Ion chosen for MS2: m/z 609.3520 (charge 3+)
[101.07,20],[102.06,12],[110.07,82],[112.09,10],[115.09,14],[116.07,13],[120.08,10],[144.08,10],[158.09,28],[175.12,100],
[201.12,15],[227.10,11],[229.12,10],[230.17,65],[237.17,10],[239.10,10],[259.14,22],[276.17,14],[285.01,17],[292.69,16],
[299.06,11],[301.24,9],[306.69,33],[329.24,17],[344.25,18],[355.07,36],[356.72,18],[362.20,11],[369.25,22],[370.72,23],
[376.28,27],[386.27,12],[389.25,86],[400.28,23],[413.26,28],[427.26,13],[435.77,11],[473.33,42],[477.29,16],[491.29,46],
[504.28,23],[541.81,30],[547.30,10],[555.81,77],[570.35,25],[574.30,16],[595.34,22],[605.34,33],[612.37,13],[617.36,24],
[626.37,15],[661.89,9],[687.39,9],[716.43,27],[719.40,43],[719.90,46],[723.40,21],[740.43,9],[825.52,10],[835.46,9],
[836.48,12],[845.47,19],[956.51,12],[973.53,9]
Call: [TMT6plex]-RPEQLQEVLDITR
ID confidence: very high, 99%
Mods: a TMT 6/10/11-plex tag on the N-terminus
Mass error: +4.4 ppm
Intensity explained: 62%
Source protein: Inositol hexakisphosphate and diphosphoinositol-pentakisphosphate kinase 1 (Ppip5k1, A2ARP1)
Order not shown by the fragments: P2-E3
Explained peaks: imm(Q) = 101.07, imm(E) = 102.06, imm(R-NH3) = 112.09, y1-NH3 = 158.09, y1 = 175.12, EV-CO internal = 201.12, PE internal = 227.10, EV internal = 229.12, whole tag = 230.17, y2-NH3 = 259.14, y2 = 276.17, b3++ = 306.69, b4-NH3++ = 362.20, b4++ = 370.72, b1 = 386.27, y3 = 389.25, b5++ = 427.26, b6++ = 491.29, y4 = 504.28, b7-NH3++ = 547.30, b7++ = 555.81, b3-NH3 = 595.34, b8++ = 605.34, b3 = 612.37, y5 = 617.36, b9++ = 661.89, y6 = 716.43, b10++ = 719.40, b10++ iso1 = 719.90, b4-NH3 = 723.40, b4 = 740.43, b5-NH3 = 836.48, y7 = 845.47, y8-NH3 = 956.51, y8 = 973.53

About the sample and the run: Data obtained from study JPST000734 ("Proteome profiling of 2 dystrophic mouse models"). The sample was sourced from Mus musculus. The peptides come from proteins digested with trypsin. Which instrument and fragmentation? Q Exactive and HCD.